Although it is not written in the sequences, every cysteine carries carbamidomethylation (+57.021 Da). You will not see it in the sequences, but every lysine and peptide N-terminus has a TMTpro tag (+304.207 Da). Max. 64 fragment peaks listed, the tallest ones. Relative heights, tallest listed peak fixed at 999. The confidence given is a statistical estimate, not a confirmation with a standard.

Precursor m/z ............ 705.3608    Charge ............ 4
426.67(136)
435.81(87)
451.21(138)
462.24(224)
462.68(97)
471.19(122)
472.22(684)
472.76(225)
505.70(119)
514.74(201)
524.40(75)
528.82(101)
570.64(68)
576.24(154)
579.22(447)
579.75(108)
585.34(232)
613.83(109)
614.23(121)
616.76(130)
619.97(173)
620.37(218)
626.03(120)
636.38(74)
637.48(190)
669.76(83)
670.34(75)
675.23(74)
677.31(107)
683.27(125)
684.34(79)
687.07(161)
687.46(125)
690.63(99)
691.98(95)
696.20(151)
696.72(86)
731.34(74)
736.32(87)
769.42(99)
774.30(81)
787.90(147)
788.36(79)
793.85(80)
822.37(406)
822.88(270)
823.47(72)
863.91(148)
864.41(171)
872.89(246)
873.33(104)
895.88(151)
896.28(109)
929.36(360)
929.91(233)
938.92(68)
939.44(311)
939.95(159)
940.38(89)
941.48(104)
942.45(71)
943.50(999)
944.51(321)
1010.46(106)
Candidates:
- FTSETASFGNDLSTLPNFPAEIR | 90%
Molecular formula: C120[13C]7H193N29[15N]2O41
Precursor error: -0.2 ppm
Intensity explained: 43%
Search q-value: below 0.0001
Fragment ions: y(5) at 585.34; y(8) at 943.50; y(8)++ at 472.22; y(10)++ at 579.22; y(14)++ at 793.85; y(16)++ at 895.88; y(17)++ at 939.44; b(4) at 769.42; b(6) at 941.48; b(11)++ at 731.34; b(12)++ at 787.90; y(12)-H2O++ at 670.34; b(7)-H2O at 1010.46; b(15)-H2O++ at 929.36; y(15)++ or b(13)-H2O++ at 822.37; b(6) M+1 at 942.45; y(8) M+1 at 944.51

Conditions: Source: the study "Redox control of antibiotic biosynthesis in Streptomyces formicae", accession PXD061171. The biological material was derived from Streptomyces formicae. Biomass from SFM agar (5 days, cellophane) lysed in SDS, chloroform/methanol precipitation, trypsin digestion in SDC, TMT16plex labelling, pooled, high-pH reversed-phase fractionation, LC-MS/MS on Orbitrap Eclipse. Recorded for this sample: material: whole-cell biomass; medium: SFM agar; time: 5 days growth. Cleavage enzyme: trypsin. Mass spectrometer Orbitrap Eclipse, fragmentation CID. Expect fragment mass errors of up to 0.5 m/z.